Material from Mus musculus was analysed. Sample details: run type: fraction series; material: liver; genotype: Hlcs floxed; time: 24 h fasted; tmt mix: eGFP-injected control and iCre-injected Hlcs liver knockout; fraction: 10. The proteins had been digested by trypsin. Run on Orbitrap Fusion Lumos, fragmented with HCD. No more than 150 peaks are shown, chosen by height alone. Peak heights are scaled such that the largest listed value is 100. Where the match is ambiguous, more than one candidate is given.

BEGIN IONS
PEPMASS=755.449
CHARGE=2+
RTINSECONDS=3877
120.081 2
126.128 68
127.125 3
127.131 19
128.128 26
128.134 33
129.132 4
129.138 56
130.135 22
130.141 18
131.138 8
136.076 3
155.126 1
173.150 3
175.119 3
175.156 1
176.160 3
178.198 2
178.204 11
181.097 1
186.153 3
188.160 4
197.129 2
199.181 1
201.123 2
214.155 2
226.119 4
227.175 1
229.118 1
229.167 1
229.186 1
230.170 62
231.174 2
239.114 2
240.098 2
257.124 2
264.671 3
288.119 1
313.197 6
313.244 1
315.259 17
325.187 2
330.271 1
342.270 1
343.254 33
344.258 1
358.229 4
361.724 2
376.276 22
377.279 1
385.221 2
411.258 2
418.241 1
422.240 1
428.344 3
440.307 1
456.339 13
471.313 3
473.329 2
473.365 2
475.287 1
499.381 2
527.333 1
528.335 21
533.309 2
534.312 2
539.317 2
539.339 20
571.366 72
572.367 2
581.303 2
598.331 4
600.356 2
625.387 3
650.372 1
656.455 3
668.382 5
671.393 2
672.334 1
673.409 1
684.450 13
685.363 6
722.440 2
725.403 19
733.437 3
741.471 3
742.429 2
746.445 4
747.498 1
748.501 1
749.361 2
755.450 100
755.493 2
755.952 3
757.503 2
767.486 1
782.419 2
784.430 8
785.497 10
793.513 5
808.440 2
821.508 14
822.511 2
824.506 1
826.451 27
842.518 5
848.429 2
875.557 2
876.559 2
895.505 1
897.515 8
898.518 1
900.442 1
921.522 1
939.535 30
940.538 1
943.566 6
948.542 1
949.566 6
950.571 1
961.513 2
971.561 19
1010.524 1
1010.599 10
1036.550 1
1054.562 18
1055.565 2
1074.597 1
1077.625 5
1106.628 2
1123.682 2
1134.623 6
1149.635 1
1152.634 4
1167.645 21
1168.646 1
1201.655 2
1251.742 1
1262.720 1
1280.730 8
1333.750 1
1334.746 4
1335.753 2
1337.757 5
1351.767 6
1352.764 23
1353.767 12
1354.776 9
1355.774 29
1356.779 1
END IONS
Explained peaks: 376.276 is y1, 539.339 is y2, 668.382 is y3, 725.403 is y4, 826.451 is y5, 939.535 is y6, 1054.562 is y7, 1167.645 is y8, 343.254 is b1, 456.339 is b2, 571.366 is b3, 684.450 is b4, 785.497 is b5, 842.518 is b6, 971.561 is b7, 1134.623 is b8, 650.372 is y3-18, 808.440 is y5-18, 921.522 is y6-18, 1036.550 is y7-18, 1149.635 is y8-18, 767.486 is b5-18, 824.506 is b6-18, 315.259 is a1, 428.344 is a2, 656.455 is a4, 757.503 is a5, 943.566 is a7, 1106.628 is a8, 746.445 is p-18^2+, 755.450 is p^2+, 201.123 is LD-28 internal, 229.118 is LD internal, 288.119 is TGE internal, 136.076 is Y immonium, 230.170 is cleaved tag, 126.128 is reporter ion, 127.125 is reporter ion, 127.131 is reporter ion, 128.128 is reporter ion, 128.134 is reporter ion, 129.132 is reporter ion, 129.138 is reporter ion, 130.135 is reporter ion, 130.141 is reporter ion, 131.138 is reporter ion, 231.174 is cleaved tag iso1, 344.258 is b1 iso1, 377.279 is y1 iso1, 572.367 is b3 iso1, 755.952 is p^2+ iso1, 940.538 is y6 iso1, 1055.565 is y7 iso1, 1168.646 is y8 iso1
Candidate sequences:
#1 [TMT6plex]-LLDITGEYK[TMT6plex] (prob. 99%)
Chemical formula: C64[13C]8H118N12[15N]2O20
From protein: Monocarboxylate transporter 2 (Slc16a7, O70451)
Location: 395-403
Order taken from the database: none